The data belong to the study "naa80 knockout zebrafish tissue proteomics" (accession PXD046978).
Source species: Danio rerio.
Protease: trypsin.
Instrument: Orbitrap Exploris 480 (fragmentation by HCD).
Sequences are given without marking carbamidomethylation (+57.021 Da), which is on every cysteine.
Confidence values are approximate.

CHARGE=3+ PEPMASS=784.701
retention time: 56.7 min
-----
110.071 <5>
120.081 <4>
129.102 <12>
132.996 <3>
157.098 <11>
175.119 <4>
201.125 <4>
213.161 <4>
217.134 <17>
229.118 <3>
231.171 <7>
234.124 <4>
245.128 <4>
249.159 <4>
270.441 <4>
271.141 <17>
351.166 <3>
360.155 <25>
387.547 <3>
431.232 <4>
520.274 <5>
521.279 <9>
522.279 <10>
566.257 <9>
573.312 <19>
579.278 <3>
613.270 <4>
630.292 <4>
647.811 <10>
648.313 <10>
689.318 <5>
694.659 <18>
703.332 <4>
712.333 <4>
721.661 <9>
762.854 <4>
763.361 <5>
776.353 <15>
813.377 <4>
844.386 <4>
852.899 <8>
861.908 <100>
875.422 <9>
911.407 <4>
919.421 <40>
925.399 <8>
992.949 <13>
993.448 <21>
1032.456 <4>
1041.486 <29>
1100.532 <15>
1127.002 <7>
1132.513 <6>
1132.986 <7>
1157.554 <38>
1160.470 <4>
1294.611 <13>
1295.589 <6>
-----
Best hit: VGNPFDPTTEHGPQVSEEQQR
Match confidence: secure
Close rivals: -
PTMs: none; Theoretical neutral mass: 2351.0778 Da; Explained intensity: 79%; Backbone bonds with an ion: 17 of 20; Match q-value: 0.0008; Source protein: Retinal dehydrogenase 2 (aldh1a2, Q90XS8); Residues: 349-369; Organism: Danio rerio; Measured neutral mass: 2351.081 Da; Residues whose order the peaks leave open: P13-Q14
Ion assignments: [(110.071, "H immonium"), (120.081, "F immonium"), (129.102, "a2"), (157.098, "b2"), (175.119, "y1"), (217.134, "internal-PF-28"), (245.128, "internal-PF"), (271.141, "b3"), (351.166, "b4-17"), (360.155, "internal-PFD"), (431.232, "y3"), (566.257, "internal-PTTEH"), (579.278, "y10^2+"), (613.270, "b6-17"), (630.292, "b6"), (647.811, "y11^2+"), (648.313, "y11^2+ iso1"), (689.318, "y5"), (694.659, "y18^3+"), (703.332, "y12-18^2+"), (712.333, "y12^2+"), (762.854, "y13^2+"), (763.361, "y13^2+ iso1"), (776.353, "y6"), (813.377, "y14^2+"), (852.899, "y15-18^2+"), (861.908, "y15^2+"), (875.422, "y7"), (919.421, "y16^2+"), (992.949, "y17^2+"), (993.448, "y17^2+ iso1"), (1041.486, "y18^2+"), (1100.532, "y9"), (1127.002, "y20^2+"), (1157.554, "y10"), (1294.611, "y11")]